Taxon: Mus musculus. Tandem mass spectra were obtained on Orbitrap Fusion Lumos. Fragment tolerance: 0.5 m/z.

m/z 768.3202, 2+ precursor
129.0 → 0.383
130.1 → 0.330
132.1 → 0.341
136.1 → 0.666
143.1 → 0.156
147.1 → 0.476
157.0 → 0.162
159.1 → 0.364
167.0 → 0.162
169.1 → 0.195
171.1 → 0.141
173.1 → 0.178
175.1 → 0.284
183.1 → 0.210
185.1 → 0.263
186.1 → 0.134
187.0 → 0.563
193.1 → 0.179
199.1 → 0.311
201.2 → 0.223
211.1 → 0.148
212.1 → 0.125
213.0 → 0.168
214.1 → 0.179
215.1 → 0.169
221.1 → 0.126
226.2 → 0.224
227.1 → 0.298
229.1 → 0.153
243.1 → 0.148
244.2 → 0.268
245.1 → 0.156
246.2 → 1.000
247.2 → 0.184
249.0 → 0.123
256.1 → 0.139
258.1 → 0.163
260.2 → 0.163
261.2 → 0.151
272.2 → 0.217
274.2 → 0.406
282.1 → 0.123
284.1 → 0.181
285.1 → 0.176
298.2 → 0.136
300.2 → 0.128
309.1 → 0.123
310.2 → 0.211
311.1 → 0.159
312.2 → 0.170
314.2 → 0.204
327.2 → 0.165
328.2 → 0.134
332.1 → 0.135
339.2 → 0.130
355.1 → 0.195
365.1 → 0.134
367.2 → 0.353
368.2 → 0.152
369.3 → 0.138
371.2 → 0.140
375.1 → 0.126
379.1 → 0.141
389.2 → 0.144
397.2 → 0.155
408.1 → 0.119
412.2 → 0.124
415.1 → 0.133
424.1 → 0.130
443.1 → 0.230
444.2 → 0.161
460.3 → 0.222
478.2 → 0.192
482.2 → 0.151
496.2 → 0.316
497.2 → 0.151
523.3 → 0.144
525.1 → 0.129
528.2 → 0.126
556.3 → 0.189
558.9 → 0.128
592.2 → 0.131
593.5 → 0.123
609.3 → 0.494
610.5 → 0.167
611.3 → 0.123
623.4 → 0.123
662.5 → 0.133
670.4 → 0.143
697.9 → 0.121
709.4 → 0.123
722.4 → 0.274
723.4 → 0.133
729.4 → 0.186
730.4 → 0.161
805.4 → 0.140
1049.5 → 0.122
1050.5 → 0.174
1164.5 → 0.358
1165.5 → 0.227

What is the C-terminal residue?
That is lysine (K).

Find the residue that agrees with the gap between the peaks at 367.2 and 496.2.
The two peaks differ by 129.0; this matches glutamate (E), residue mass 129.0.

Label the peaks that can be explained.
147.1 = y1; 310.2 = y2; 367.2 = y3; 496.2 = y4; 609.3 = y5; 722.4 = y6; 274.2 = b2; 389.2 = b3; 129.0 = y1-18; 478.2 = y4-18; 1049.5 = y9-98; 1164.5 = y10-98; 256.1 = b2-18; 371.2 = b3-18; 246.2 = a2; 528.2 = a4; 136.1 = imm. Y; 159.1 = imm. W; 610.5 = y5 iso1; 723.4 = y6 iso1; 1165.5 = y10-98 iso1

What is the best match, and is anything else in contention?
SWDS[Phospho]EEILEGYK, 99%

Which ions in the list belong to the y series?
y1, y2, y3, y4, y5 and y6.

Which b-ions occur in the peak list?
b2 and b3.

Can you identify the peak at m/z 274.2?
It is b2 at m/z 274.2: the first 2 residues (SW), charge 1+.